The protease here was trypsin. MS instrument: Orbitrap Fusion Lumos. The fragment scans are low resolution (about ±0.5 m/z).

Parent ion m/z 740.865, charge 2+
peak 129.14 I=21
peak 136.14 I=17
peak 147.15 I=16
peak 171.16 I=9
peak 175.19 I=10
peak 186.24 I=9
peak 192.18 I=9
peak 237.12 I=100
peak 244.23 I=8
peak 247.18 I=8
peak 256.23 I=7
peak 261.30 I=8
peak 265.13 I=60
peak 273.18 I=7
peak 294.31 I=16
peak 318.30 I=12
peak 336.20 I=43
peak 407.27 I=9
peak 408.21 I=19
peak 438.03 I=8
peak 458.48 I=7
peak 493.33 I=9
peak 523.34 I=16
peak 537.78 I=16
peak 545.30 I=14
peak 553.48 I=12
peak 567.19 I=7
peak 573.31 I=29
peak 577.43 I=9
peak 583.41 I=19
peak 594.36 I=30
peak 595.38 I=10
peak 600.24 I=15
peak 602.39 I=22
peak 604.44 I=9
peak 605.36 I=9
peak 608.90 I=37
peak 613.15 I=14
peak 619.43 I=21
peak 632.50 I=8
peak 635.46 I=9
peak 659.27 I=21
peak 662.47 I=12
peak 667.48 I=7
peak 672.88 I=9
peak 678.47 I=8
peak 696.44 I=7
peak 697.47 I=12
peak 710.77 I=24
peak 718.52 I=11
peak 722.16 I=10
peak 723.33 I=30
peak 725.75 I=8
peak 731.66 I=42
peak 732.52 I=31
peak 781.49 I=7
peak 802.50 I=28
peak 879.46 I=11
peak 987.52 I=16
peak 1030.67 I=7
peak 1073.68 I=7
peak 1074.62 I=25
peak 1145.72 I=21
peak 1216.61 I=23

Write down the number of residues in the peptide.
A total of 13 residues.

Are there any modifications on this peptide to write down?
Yes. To be listed: carbamidomethylation on K6.

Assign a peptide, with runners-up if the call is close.
1. TYAASK[Carbamidomethyl]AEGHNFK (90%)

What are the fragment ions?
  237.12 a2+
  265.13 b2+
  336.20 b3+
  608.90 y11++
  594.36 b11++
  573.31 y10++
  802.50 y7+
  1074.62 y9+
  1216.61 y11+
  602.39 y5+
  129.14 y1-H2O+
  1145.72 y10+
  408.21 y3+
  136.14 imm. Y
  294.31 y2+
  987.52 y8+
  147.15 y1+
  545.30 y4+
  662.47 b6-NH3+
  318.30 b3-H2O+
  879.46 b8+
  407.27 b4+
  247.18 b2-H2O+
  1073.68 b10+

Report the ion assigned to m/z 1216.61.
That's y11+ at m/z 1216.61, in other words the last 11 residues (AASKAEGHNFK), charge 1+.

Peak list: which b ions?
b2, b3, b4, b8, b10 and b11.

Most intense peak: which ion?
Peak m/z 237.12 -> a2+: the first 2 residues (TY), charge 1+, minus CO.

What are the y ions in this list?
y1, y2, y3, y4, y5, y7, y8, y9, y10 and y11.